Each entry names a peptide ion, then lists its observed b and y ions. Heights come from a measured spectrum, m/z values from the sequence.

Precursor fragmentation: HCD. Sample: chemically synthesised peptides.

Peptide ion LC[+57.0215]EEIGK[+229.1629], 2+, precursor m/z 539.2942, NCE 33
BEGIN PEAKS
274.122;33 <b2>
376.276;14 <y1>
403.165;11 <b3>
433.297;100 <y2>
482.752;5 <y6^2>
532.207;18 <b4>
546.381;43 <y3>
645.291;3 <b5>
675.424;29 <y4>
804.466;43 <y5>
END PEAKS

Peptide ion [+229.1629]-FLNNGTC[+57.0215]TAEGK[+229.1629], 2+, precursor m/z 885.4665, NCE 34
BEGIN PEAKS
376.276;32 <y1>
377.239;100 <b1>
433.297;100 <y2>
490.323;57 <b2>
562.340;34 <y3>
604.366;43 <b3>
633.377;33 <y4>
718.409;28 <b4>
734.425;24 <y5>
775.430;16 <b5>
894.455;26 <y6>
995.503;13 <y7>
1036.508;10 <b7>
1052.524;32 <y8>
1137.556;12 <b8>
1166.567;22 <y9>
1208.593;11 <b9>
1280.610;28 <y10>
1337.636;22 <b10>
1393.694;18 <y11>
1394.657;11 <b11>
END PEAKS

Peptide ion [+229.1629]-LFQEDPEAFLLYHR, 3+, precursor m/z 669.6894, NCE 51
BEGIN PEAKS
175.119;54 <y1>
312.178;13 <y2>
343.254;100 <b1>
475.241;14 <y3>
490.323;65 <b2>
588.325;14 <y4>
618.381;32 <b3>
701.409;9 <y5>
747.424;13 <b4>
848.478;5 <y6>
862.451;36 <b5>
919.515;4 <y7>
1048.557;2 <y8>
1088.546;3 <b7>
END PEAKS